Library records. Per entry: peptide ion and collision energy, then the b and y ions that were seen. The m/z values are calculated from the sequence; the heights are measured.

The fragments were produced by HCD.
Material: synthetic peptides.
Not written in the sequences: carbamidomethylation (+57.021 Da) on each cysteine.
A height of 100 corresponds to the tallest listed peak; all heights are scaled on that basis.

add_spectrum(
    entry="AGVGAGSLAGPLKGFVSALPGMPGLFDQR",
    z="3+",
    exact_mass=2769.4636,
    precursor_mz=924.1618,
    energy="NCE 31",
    data={
    175.119: (5, "y1"),
    228.134: (3, "b3"),
    285.156: (4, "b4"),
    303.178: (40, "y2"),
    356.193: (5, "b5"),
    368.193: (3, "y6++"),
    413.214: (2, "b6"),
    416.719: (5, "y7++"),
    418.204: (1, "y3"),
    482.239: (5, "y8++"),
    559.277: (11, "y10++"),
    565.273: (3, "y4"),
    613.330: (4, "b8"),
    615.819: (2, "y11++"),
    642.359: (4, "b15++"),
    678.357: (2, "y5"),
    684.367: (4, "b9"),
    735.378: (5, "y6"),
    741.389: (4, "b10"),
    770.928: (2, "b18++"),
    827.470: (2, "b19++"),
    832.431: (45, "y7"),
    951.526: (4, "b12"),
    963.472: (4, "y8"),
    1020.493: (8, "y9"),
    1079.578: (3, "y21++"),
    1117.546: (100, "y10"),
    1208.146: (2, "y24++"),
    1230.630: (7, "y11"),
    1243.665: (1, "y25++"),
    1283.711: (4, "b15"),
    1301.667: (2, "y12"),
    1388.699: (5, "y13"),
    1540.848: (2, "b18"),
    1653.932: (4, "b19")
}
)

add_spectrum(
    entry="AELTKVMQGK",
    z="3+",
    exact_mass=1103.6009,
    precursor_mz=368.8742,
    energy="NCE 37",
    data={
    147.113: (75, "y1"),
    201.087: (45, "b2"),
    204.134: (82, "y2"),
    332.193: (54, "y3"),
    345.702: (11, "y6++"),
    396.226: (8, "y7++"),
    463.233: (100, "y4"),
    562.302: (96, "y5"),
    690.397: (31, "y6"),
    791.444: (18, "y7")
}
)

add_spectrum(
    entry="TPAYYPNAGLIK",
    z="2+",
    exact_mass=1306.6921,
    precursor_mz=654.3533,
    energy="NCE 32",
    data={
    147.113: (12, "y1"),
    199.108: (38, "b2"),
    260.197: (9, "y2"),
    270.145: (53, "b3"),
    356.721: (4, "y7++"),
    373.281: (2, "y3"),
    430.302: (9, "y4"),
    433.208: (20, "b4"),
    438.253: (4, "y8++"),
    501.340: (7, "y5"),
    596.271: (6, "b5"),
    603.830: (24, "y11++"),
    615.382: (6, "y6"),
    712.435: (100, "y7"),
    807.367: (1, "b7"),
    875.499: (46, "y8"),
    935.426: (3, "b9"),
    1038.562: (35, "y9"),
    1048.510: (3, "b10"),
    1109.599: (29, "y10"),
    1206.652: (2, "y11")
}
)

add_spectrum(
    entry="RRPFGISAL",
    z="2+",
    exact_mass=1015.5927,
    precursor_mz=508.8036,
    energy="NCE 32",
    data={
    132.102: (75, "y1"),
    203.139: (64, "y2"),
    279.169: (10, "b4++"),
    290.171: (22, "y3"),
    307.680: (33, "b5++"),
    313.210: (39, "b2"),
    364.222: (30, "b6++"),
    407.738: (100, "b7++"),
    443.256: (78, "b8++"),
    614.352: (6, "b5"),
    704.398: (30, "y7"),
    727.436: (14, "b6"),
    860.499: (11, "y8")
}
)

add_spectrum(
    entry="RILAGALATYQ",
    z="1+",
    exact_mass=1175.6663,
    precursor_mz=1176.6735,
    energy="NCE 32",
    data={
    147.076: (11, "y1"),
    270.192: (15, "b2"),
    310.140: (19, "y2"),
    383.277: (24, "b3"),
    454.314: (17, "b4"),
    511.335: (23, "b5"),
    582.372: (18, "b6"),
    695.456: (24, "b7"),
    766.493: (23, "b8"),
    867.541: (41, "b9"),
    1030.604: (100, "b10")
}
)

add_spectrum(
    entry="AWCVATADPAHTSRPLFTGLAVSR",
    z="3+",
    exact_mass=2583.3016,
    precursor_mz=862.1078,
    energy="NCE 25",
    data={
    175.119: (3, "y1"),
    258.124: (21, "b2"),
    418.154: (41, "b3"),
    517.223: (10, "b4"),
    588.260: (10, "b5"),
    689.308: (5, "b6"),
    702.902: (5, "y13++"),
    703.410: (5, "y7"),
    771.431: (5, "y14++"),
    855.476: (92, "y16++"),
    875.372: (3, "b8"),
    912.989: (26, "y17++"),
    948.508: (36, "y18++"),
    999.032: (67, "y19++"),
    1034.550: (100, "y20++"),
    1084.085: (44, "y21++"),
    1112.552: (3, "b21++"),
    1164.100: (36, "y22++")
}
)

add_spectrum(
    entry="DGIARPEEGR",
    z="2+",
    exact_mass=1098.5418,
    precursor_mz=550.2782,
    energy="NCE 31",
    data={
    175.119: (4, "y1"),
    232.140: (24, "y2"),
    286.140: (4, "b3"),
    357.177: (1, "b4"),
    361.183: (7, "y3"),
    492.765: (100, "y9++"),
    513.278: (5, "b5"),
    587.278: (16, "y5"),
    739.373: (6, "b7"),
    868.416: (16, "b8"),
    925.437: (3, "b9")
}
)

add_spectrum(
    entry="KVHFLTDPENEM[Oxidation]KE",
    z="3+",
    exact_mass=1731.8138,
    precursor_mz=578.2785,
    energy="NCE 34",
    data={
    148.060: (26, "y1"),
    228.171: (5, "b2"),
    256.653: (5, "b4++"),
    276.155: (25, "y2"),
    313.195: (23, "b5++"),
    333.642: (2, "y5++"),
    363.719: (15, "b6++"),
    365.230: (45, "b3"),
    421.232: (70, "b7++"),
    423.191: (28, "y3"),
    446.689: (100, "y7++"),
    469.758: (16, "b8++"),
    504.203: (2, "y8++"),
    512.298: (33, "b4"),
    534.280: (5, "b9++"),
    552.233: (11, "y4"),
    591.301: (4, "b10++"),
    625.382: (21, "b5"),
    655.822: (3, "b11++"),
    666.276: (47, "y5"),
    726.430: (14, "b6"),
    729.340: (2, "b12++"),
    795.319: (16, "y6"),
    841.457: (55, "b7"),
    892.372: (40, "y7"),
    938.509: (2, "b8"),
    1007.399: (3, "y8"),
    1067.552: (4, "b9"),
    1108.446: (3, "y9")
}
)

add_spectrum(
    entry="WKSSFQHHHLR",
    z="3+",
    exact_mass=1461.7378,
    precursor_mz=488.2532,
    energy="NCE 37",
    data={
    158.094: (5, "b2++"),
    175.119: (83, "y1"),
    281.664: (19, "y4++"),
    288.203: (34, "y2"),
    350.194: (16, "y5++"),
    425.262: (78, "y3"),
    487.757: (19, "y7++"),
    531.273: (18, "y8++"),
    562.321: (100, "y4"),
    574.789: (55, "y9++"),
    636.314: (5, "b5"),
    638.837: (15, "y10++"),
    699.380: (59, "y5"),
    827.438: (26, "y6"),
    974.507: (11, "y7"),
    1061.539: (10, "y8"),
    1148.571: (11, "y9")
}
)

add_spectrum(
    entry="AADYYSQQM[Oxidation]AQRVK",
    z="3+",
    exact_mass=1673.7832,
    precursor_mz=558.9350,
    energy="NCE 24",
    data={
    143.081: (16, "b2"),
    258.108: (10, "b3"),
    421.172: (2, "b4"),
    546.285: (16, "y9++"),
    627.817: (35, "y10++"),
    709.348: (28, "y11++"),
    766.862: (100, "y12++"),
    802.380: (18, "y13++")
}
)

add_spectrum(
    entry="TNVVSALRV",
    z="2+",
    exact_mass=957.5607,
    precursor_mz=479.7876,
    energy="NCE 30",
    data={
    118.086: (3, "y1"),
    216.098: (100, "b2"),
    274.187: (3, "y2"),
    315.166: (41, "b3"),
    387.271: (5, "y3"),
    414.235: (4, "b4"),
    458.309: (10, "y4"),
    545.341: (93, "y5"),
    644.409: (88, "y6"),
    743.477: (46, "y7"),
    857.520: (3, "y8")
}
)